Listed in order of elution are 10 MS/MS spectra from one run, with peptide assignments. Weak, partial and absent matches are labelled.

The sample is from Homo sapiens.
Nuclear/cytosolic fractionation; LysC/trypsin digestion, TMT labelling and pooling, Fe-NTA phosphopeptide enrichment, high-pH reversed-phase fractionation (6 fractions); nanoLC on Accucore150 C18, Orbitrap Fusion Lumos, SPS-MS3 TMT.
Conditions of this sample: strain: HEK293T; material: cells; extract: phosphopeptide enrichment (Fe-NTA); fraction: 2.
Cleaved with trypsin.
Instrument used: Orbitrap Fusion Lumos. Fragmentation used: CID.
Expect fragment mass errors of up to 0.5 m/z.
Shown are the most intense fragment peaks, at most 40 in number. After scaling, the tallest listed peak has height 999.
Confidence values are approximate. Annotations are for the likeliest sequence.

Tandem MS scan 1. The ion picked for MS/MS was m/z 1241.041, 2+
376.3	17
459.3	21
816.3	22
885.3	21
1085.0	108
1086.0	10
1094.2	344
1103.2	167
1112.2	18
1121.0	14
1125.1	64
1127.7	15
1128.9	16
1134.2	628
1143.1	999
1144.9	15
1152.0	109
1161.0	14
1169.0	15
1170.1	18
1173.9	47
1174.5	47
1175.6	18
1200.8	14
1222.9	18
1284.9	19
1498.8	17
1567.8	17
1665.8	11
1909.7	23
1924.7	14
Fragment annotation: 816.3 -> y5 | 459.3 -> b2 | 376.3 -> y1
Ranking:
  [TMT6plex]-NDK[TMT6plex]S[Phospho]EEEQS[Phospho]SS[Phospho]SVK[TMT6plex], very weak
  [TMT6plex]-NDK[TMT6plex]S[Phospho]EEEQSS[Phospho]S[Phospho]SVK[TMT6plex], very weak
  [TMT6plex]-NDK[TMT6plex]S[Phospho]EEEQS[Phospho]SSS[Phospho]VK[TMT6plex], very weak
  [TMT6plex]-NDK[TMT6plex]S[Phospho]EEEQS[Phospho]S[Phospho]SSVK[TMT6plex], very weak
Too few site-determining ions to place the modification firmly.

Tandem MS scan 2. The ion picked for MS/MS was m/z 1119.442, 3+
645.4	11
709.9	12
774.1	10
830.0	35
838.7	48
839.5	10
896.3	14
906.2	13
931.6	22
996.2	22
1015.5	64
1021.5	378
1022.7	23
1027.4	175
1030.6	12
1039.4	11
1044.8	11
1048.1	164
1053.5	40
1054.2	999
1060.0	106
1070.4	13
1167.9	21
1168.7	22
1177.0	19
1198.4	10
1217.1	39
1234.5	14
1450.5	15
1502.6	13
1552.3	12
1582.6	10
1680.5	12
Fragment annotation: 838.7 -> y12^2+ | 1217.1 -> y18-H2O^2+ | 830.0 -> y12-H2O^2+ | 996.2 -> y15^2+ | 1680.5 -> b11 | 1582.6 -> b11-H3PO4
Ranking:
  [TMT6plex]-GRS[Phospho]T[Phospho]DEYS[Phospho]EADEEEEEEEGK[TMT6plex]PSR, weak
  [TMT6plex]-GRS[Phospho]TDEY[Phospho]S[Phospho]EADEEEEEEEGK[TMT6plex]PSR, very weak
Too few site-determining ions to place the modification firmly.

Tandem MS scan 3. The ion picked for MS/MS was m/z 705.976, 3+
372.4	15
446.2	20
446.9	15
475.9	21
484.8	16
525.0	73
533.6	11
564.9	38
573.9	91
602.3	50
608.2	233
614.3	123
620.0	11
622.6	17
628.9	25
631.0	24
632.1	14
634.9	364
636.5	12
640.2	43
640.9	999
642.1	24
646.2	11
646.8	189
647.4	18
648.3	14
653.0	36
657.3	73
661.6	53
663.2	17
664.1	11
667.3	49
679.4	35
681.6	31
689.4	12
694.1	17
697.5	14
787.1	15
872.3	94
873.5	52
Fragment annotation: 872.3 -> y8 | 573.9 -> b8-H3PO4^2+ | 873.5 -> y8 isotope | 667.3 -> b4
Ranking:
  [TMT6plex]-GGRS[Phospho]RS[Phospho]SS[Phospho]PVTELASR, very weak
  [TMT6plex]-GGRSRS[Phospho]S[Phospho]S[Phospho]PVTELASR, very weak
  [TMT6plex]-GGRS[Phospho]RSS[Phospho]S[Phospho]PVTELASR, very weak
Too few site-determining ions to place the modification firmly.

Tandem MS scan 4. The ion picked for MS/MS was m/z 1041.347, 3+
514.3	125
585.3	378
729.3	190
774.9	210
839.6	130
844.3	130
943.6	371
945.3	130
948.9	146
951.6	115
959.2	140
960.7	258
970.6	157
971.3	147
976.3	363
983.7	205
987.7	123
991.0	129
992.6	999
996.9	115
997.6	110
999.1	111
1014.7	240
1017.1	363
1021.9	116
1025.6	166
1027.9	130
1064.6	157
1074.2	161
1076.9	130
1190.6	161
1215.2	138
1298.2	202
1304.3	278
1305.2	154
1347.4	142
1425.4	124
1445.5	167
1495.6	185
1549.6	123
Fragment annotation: 1304.3 -> b10 | 774.9 -> b12^2+ | 729.3 -> b5 | 1445.5 -> y12 | 1074.2 -> b8 | 1305.2 -> b10 isotope | 971.3 -> y8 | 959.2 -> b7 | 1215.2 -> y10 | 844.3 -> b6 | 839.6 -> b13^2+ | 945.3 -> b15-H2O^2+
Ranking:
  [TMT6plex]-LAADEDDDDDDEEDDDEDDDDDDFD, strong

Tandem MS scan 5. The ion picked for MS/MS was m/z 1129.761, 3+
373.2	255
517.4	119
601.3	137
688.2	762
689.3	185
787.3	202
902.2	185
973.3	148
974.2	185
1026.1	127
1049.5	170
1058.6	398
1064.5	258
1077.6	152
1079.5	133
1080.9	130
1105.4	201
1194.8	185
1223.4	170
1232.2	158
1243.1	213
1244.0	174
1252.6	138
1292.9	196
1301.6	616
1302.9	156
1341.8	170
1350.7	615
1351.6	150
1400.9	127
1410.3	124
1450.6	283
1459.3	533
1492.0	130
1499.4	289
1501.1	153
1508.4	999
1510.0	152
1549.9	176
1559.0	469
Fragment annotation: 1508.4 -> b26^2+ | 688.2 -> y6 | 1301.6 -> b23-H3PO4^2+ | 1350.7 -> b23^2+ | 1459.3 -> b26-H3PO4^2+ | 1559.0 -> b27^2+ | 1499.4 -> y13 | 373.2 -> y3 | 787.3 -> y7 | 902.2 -> y8 | 1194.8 -> b21-H3PO4^2+ | 689.3 -> y6 isotope | 1549.9 -> b27-H2O^2+ or b27-NH3^2+ | 1049.5 -> b9 | 1223.4 -> b11 | 1510.0 -> b27-H3PO4^2+ | 973.3 -> y9 | 601.3 -> y5
Ranking:
  [TMT6plex]-VTSPSSSSSSSS[Phospho]S[Phospho]DSES[Phospho]DDEADVSEVTPR, very weak
  [TMT6plex]-VTSPSSSSSSSSS[Phospho]DS[Phospho]ES[Phospho]DDEADVSEVTPR, very weak
  [TMT6plex]-VTSPSSSSSSSS[Phospho]SDS[Phospho]ES[Phospho]DDEADVSEVTPR, very weak
  [TMT6plex]-VTSPSSSSSSS[Phospho]SSDS[Phospho]ES[Phospho]DDEADVSEVTPR, very weak
Too few site-determining ions to place the modification firmly.

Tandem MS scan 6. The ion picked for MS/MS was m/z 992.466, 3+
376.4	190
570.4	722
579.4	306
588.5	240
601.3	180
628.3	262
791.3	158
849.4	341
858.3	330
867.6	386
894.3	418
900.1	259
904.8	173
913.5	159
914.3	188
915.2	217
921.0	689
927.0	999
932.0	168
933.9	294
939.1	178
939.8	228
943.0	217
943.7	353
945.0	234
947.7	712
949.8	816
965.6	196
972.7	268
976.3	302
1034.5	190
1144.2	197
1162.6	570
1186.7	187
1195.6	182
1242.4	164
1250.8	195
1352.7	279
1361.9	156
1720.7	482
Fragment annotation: 867.6 -> y14^2+ | 588.5 -> y9^2+ | 376.4 -> y1 | 1195.6 -> y20-H3PO4^2+ | 932.0 -> y15^2+ | 1242.4 -> b8
Ranking:
  [TMT6plex]-EES[Phospho]SELEQ[Deamidated]PFAQDTSSVGPDRK[TMT6plex], weak

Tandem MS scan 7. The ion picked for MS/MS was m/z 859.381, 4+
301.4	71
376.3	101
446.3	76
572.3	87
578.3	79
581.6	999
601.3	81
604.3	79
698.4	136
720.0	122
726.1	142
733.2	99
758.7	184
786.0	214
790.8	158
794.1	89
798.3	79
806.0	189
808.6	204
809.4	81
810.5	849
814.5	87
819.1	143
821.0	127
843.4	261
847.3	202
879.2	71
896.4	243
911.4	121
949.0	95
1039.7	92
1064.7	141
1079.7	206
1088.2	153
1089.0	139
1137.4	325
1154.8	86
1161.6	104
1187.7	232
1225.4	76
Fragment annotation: 581.6 -> y11^2+ | 1137.4 -> b17^2+ | 896.4 -> y8 | 758.7 -> b17^3+ or b18-H3PO4^3+ | 1064.7 -> y10 | 698.4 -> y6 | 1161.6 -> y11 | 601.3 -> y5 | 578.3 -> b8-H3PO4^2+ | 446.3 -> b6-H3PO4^2+ | 301.4 -> y5^2+
Ranking:
  [TMT6plex]-S[Phospho]ATRPS[Phospho]PS[Phospho]PERS[Phospho]STGPEPPAPTPLLAER, very weak
  [TMT6plex]-S[Phospho]ATRPS[Phospho]PS[Phospho]PERSS[Phospho]TGPEPPAPTPLLAER, very weak
  [TMT6plex]-S[Phospho]ATRPS[Phospho]PS[Phospho]PERSST[Phospho]GPEPPAPTPLLAER, very weak
  [TMT6plex]-SAT[Phospho]RPS[Phospho]PS[Phospho]PERSS[Phospho]TGPEPPAPTPLLAER, very weak
Too few site-determining ions to place the modification firmly.

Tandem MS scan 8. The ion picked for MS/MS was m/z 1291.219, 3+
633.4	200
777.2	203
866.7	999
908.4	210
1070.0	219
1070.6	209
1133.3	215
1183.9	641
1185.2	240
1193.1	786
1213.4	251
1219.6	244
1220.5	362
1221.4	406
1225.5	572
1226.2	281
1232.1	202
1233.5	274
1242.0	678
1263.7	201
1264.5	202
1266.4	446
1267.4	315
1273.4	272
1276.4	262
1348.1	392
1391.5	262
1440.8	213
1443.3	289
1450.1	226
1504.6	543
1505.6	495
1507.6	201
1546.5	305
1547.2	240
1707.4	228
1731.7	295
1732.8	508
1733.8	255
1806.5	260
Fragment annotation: 1183.9 -> y18^2+ | 1504.6 -> b10 | 1505.6 -> b10 isotope | 1731.7 -> b12 | 1391.5 -> b9 | 1219.6 -> y9-H3PO4 | 1547.2 -> b23^2+ | 1707.4 -> y27-H3PO4^2+ or y13-H3PO4 | 1070.0 -> y16^2+ | 1133.3 -> b7 | 777.2 -> y5 | 633.4 -> y3
Ranking:
  [TMT6plex]-EEEEEEEEEINIYAVTEEES[Phospho]DEEGSQEK[TMT6plex] via the M+2 peak, weak
  [TMT6plex]-EEEEEEEEEINIYAVTEEESDEEGS[Phospho]QEK[TMT6plex] via the M+2 peak, very weak
  [TMT6plex]-EEEEEEEEEINIYAVT[Phospho]EEESDEEGSQEK[TMT6plex] via the M+2 peak, very weak
Too few site-determining ions to place the modification firmly.

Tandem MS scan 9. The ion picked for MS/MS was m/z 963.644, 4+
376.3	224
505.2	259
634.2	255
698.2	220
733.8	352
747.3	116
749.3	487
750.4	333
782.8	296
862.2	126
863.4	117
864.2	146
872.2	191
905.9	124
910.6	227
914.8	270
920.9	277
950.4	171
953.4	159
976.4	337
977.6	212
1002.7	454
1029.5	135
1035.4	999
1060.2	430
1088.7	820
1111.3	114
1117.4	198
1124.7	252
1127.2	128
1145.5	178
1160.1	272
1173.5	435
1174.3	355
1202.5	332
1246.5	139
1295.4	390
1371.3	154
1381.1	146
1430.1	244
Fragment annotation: 749.3 -> y4 | 1173.5 -> b18^2+ | 1060.2 -> b16^2+ | 1295.4 -> b20^2+ | 976.4 -> y6 | 505.2 -> y2 | 634.2 -> y3 | 376.3 -> y1 | 1117.4 -> b17^2+ or y18-H3PO4^2+ | 1371.3 -> y22^2+ | 1246.5 -> y9-NH3 | 862.2 -> y5 | 1111.3 -> b7
Ranking:
  [TMT6plex]-DEERS[Phospho]ANGGS[Phospho]ES[Phospho]DGEENIGWSTVNLDEEK[TMT6plex], weak
  [TMT6plex]-DEERS[Phospho]ANGGS[Phospho]ESDGEENIGWS[Phospho]TVNLDEEK[TMT6plex], very weak
  [TMT6plex]-DEERS[Phospho]ANGGSES[Phospho]DGEENIGWS[Phospho]TVNLDEEK[TMT6plex], very weak
  [TMT6plex]-DEERSANGGS[Phospho]ES[Phospho]DGEENIGWS[Phospho]TVNLDEEK[TMT6plex], very weak
Too few site-determining ions to place the modification firmly.

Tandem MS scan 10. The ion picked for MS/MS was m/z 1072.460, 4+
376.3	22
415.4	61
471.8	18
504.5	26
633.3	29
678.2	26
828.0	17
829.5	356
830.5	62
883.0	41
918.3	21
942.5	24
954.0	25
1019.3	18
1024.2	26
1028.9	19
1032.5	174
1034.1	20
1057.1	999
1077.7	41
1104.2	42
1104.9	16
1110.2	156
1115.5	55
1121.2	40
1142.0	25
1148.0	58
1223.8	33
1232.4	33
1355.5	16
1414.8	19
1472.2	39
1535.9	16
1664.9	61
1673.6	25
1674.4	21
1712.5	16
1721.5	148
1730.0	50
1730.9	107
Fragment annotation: no ion series assigned
Ranking: unknown